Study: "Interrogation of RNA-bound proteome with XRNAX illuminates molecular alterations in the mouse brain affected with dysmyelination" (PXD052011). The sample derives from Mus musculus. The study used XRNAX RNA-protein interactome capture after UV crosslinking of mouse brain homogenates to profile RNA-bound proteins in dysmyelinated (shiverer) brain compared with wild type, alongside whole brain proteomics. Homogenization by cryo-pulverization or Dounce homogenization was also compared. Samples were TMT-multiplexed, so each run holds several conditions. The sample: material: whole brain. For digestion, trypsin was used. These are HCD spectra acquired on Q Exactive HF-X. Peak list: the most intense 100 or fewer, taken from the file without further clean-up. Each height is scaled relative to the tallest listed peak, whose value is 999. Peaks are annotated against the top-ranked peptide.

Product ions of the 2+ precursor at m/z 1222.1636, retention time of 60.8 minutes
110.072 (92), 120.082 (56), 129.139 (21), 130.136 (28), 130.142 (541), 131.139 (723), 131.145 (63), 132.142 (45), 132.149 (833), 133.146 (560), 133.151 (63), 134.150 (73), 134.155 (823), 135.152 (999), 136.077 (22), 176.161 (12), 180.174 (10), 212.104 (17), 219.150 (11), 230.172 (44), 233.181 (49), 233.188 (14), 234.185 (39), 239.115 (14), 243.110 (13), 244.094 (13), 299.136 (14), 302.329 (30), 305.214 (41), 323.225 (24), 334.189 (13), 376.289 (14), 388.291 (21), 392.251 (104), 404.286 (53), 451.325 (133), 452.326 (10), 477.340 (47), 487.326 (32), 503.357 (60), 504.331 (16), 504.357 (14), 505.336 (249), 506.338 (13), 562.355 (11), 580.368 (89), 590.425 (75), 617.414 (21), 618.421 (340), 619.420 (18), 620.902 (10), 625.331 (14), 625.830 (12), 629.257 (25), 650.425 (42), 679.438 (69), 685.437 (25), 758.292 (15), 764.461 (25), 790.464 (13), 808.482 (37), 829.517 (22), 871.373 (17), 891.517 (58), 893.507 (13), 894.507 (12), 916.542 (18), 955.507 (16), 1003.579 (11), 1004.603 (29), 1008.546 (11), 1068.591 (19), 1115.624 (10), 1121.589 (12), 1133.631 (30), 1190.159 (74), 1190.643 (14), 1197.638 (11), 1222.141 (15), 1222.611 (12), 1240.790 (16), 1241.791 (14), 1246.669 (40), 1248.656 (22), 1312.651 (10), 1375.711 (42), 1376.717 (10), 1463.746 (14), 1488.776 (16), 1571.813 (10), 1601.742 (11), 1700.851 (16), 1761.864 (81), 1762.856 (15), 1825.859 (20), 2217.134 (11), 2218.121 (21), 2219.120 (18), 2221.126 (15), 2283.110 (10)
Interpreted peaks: y(1) +K[TMTpro] = 451.325 | y(2) +E = 580.368 | y(3) +V = 679.438 | y(4) +E = 808.482 | y(5) +M[Oxidation] = 955.507 | y(6) +L = 1068.591 | y(7) +E = 1197.638 | y(8) +D = 1312.651 | y(13) = 1825.859 | b(1) +[TMTpro]-S = 392.251 | b(2) +L = 505.336 | b(3) +L = 618.421 | b(5) +PN = 829.517 | b(6) +S = 916.542 | b(7) +S = 1003.579 | b(9) +QD = 1246.669 | b(10) +E = 1375.711 | b(11) +L = 1488.776 | y(2)-H2O = 562.355 | y(4)-H2O = 790.464 | y(5)-CH4SO = 891.517 | y(6)-CH4SO = 1004.603 | b(2)-H2O = 487.326 | a(2) = 477.340 | a(3) = 590.425 | prec-CH4SO²⁺ = 1190.159 | internal PN = 212.104 | internal QD = 244.094 | internal PNS = 299.136 | internal PNSSQD = 629.257 | tag ion = 305.214 | reporter ion = 129.139 | reporter ion = 130.136 | reporter ion = 130.142 | reporter ion = 131.139 | reporter ion = 131.145 | reporter ion = 132.142 | reporter ion = 132.149 | reporter ion = 133.146 | reporter ion = 133.151 | reporter ion = 134.150 | reporter ion = 134.155 | reporter ion = 135.152 | y(1) 13C = 452.326 | b(2) 13C = 506.338 | b(3) 13C = 619.420 | b(10) 13C = 1376.717
Proposed sequence: [TMTpro]-SLLPNSSQDELM[Oxidation]EVEK[TMTpro], probability 0.99
Modified residues: a TMTpro tag on the N-terminus, oxidation on M12 and a TMTpro tag on K16; Neutral mass: 2442.313 Da